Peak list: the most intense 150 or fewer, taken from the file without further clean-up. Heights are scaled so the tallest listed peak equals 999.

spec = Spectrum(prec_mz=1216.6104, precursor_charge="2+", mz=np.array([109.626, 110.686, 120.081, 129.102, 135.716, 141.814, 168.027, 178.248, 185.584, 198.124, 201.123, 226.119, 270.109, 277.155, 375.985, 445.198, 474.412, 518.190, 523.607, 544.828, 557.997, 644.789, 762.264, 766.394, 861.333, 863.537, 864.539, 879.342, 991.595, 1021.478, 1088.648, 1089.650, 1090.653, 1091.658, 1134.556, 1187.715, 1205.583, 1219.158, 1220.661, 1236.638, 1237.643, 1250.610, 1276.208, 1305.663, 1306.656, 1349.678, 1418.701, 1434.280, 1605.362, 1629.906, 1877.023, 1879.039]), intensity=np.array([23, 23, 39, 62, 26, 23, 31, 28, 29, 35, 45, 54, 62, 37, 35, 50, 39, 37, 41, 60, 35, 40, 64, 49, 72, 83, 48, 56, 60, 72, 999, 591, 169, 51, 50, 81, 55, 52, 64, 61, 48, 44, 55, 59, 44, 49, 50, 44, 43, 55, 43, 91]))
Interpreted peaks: no assignments
Matches: unassigned
Neutral mass: 2431.206 Da

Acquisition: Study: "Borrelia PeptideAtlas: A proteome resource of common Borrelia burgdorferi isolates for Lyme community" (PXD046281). Material from Borreliella burgdorferi was analysed. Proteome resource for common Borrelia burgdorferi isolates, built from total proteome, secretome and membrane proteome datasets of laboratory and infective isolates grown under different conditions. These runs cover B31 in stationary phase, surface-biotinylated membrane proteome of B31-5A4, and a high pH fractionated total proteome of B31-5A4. Conditions of this sample: run type: fraction series; strain: B31-5A4; extract: total proteome, high pH reversed-phase fractionation; fraction: fraction 5.